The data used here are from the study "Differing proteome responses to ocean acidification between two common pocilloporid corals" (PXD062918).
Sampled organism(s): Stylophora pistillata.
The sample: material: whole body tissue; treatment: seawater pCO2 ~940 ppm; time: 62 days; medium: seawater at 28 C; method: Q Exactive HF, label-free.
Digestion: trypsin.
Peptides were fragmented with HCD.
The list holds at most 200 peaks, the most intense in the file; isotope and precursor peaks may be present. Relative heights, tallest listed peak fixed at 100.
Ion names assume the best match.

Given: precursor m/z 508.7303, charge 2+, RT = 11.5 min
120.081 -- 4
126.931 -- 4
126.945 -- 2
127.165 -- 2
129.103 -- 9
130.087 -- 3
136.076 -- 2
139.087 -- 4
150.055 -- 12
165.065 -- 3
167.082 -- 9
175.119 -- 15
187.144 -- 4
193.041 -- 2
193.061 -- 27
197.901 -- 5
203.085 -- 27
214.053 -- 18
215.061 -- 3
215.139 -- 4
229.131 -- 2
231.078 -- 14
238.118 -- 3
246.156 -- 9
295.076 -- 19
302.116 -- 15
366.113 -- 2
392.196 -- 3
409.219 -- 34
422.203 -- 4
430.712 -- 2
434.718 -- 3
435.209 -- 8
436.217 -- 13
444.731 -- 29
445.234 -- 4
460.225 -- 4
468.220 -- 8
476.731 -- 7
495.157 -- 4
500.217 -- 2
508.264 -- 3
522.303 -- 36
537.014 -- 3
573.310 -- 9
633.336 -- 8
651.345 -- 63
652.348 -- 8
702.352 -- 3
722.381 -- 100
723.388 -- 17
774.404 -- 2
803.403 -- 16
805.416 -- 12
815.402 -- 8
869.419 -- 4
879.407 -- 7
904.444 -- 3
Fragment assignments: y1 +R at 175.119, y2 +A at 246.156, y3 +Y at 409.219, y4 +I at 522.303, y5 +E at 651.345, y6 +A at 722.381, y7 +M[Oxidation] at 869.419, y7^2 at 435.209, b2 +M[Oxidation]M[Oxidation] at 295.076, b3 +A at 366.113, b4 +E at 495.157, y2-NH3 at 229.131, y3-NH3 at 392.196, y5-H2O at 633.336, y7-CH4SO at 805.416, b2-CH4SO at 231.078, b3-CH4SO at 302.116, p-CH4SO^2 at 476.731, p-NH3^2 at 500.217, Y immonium at 136.076, y5 M+1 at 652.348, y6 M+1 at 723.388
Best match: M[Oxidation]M[Oxidation]AEIYAR
Reliability: firm
Modified residues: oxidation on M1 and oxidation on M2
Calculated monoisotopic mass: 1015.4467 Da
Error: -0.6 ppm
Cleavages seen: 7 of 7
Source protein: cathepsin X (CTSZ, A0A2B4S727)
Position in protein: 196-203
Taxon: Stylophora pistillata
Stretches of unproven order: none
Likely co-fragmented peptide: LTTELNNGR [z=2] - b2 at 215.139, y4 at 460.225, y5 at 573.310, y6 at 702.352, y7 at 803.403, y8 at 904.444